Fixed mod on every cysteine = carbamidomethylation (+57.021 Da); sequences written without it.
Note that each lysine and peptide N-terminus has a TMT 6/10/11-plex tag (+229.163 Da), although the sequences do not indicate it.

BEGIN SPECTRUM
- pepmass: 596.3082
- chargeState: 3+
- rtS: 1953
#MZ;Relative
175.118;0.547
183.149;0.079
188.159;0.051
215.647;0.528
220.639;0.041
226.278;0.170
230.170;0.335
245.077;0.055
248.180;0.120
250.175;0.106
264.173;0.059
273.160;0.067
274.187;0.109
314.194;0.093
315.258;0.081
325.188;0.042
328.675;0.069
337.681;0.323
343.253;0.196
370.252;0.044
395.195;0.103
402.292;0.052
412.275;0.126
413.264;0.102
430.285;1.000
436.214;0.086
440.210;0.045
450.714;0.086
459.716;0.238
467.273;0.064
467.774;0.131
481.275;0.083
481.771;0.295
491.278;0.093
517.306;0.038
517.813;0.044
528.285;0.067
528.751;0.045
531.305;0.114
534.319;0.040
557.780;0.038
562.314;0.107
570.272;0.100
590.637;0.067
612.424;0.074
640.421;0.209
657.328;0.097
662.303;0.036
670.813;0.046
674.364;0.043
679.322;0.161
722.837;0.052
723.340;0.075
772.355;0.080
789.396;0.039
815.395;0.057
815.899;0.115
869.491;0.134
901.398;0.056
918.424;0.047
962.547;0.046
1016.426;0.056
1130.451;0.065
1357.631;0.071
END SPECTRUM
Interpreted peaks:
m/z 175.118: y_1+ +R
m/z 215.647: y_3++ +VR
m/z 273.160: y_4++ +D
m/z 337.681: y_5++ +E
m/z 395.195: y_6++ +D
m/z 918.424: y_7+ +E
m/z 459.716: y_7++
m/z 679.322: y_11++
m/z 722.837: y_12++ +S
m/z 343.253: b_1+ +L
m/z 430.285: b_2+ +S
m/z 640.421: b_4+ +PL
m/z 869.491: b_6+ +ND
m/z 1357.631: b_10+
m/z 314.194: y_2-NH3+
m/z 413.264: y_3-NH3+
m/z 528.285: y_4-NH3+
m/z 657.328: y_5-NH3+
m/z 328.675: y_5-H2O++
m/z 772.355: y_6-NH3+
m/z 901.398: y_7-NH3+
m/z 450.714: y_7-H2O++
m/z 1016.426: y_8-NH3+
m/z 412.275: b_2-H2O+
m/z 315.258: a_1+
m/z 402.292: a_2+
m/z 612.424: a_4+
m/z 590.637: precursor-NH3+++
m/z 245.077: int. DE
m/z 325.188: int. PLN
m/z 440.210: int. PLND
m/z 230.170: whole tag
m/z 723.340: y_12++ iso1
Candidate peptides:
* LSPLNDEDEDVRR	secure
Molecular formula: C71[13C]4H124N21[15N]O28; Calculated monoisotopic mass: 1785.9060 Da; Error: -1.8 ppm; Share of listed intensity explained: 68%; Protein: Phospholipid-transporting ATPase ABCA1 (ABCA1, O95477); Position in protein: 1885-1897; Protein's organism: Homo sapiens; Precursor neutral mass: 1785.903 Da; Stretches of unproven order: P3-L4, N5-D6, V11-R12

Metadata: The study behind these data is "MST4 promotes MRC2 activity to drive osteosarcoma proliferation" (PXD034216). Species sampled: Homo sapiens. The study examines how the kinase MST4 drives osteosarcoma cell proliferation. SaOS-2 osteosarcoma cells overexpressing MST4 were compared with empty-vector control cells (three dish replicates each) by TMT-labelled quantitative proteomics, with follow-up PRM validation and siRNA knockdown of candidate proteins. Sample details: strain: SaOS-2; material: osteosarcoma cells; tmt mix: MST4 overexpression and empty vector control, three replicates each. Protease for the digest: trypsin. MS instrument: Orbitrap Fusion | fragmentation: HCD.